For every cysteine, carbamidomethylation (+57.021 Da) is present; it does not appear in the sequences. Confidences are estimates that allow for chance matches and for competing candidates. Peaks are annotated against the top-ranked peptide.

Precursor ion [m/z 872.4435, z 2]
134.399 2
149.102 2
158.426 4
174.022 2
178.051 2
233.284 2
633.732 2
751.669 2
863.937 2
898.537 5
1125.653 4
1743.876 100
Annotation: {"898.54": "y8", "1125.65": "y11", "863.94": "p-NH3++", "1743.88": "p"}
Sequence: NCDQTGGLSGRPLQLK (prob. 60%)

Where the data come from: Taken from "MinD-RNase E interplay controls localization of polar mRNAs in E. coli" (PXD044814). The sample analysed here came from Escherichia coli. The study asks which proteins localize E. coli mRNAs to the cell poles. Polar transcripts tagged with MS2 binding sites, or an untagged binding-site control, were expressed in a minicell-producing strain. Proteins bound to MS2-GFP were pulled down from purified minicells with anti-GFP and identified by LC-MS/MS. The sample: strain: chi1488 (minicell-producing); material: minicells (cell poles); extract: anti-GFP pull-down of MS2-GFP-bound RNA, on-bead tryptic digest. Cleaved with trypsin. The peptides were measured on Q Exactive Plus. Note that fragments of known charge are reported as if singly charged.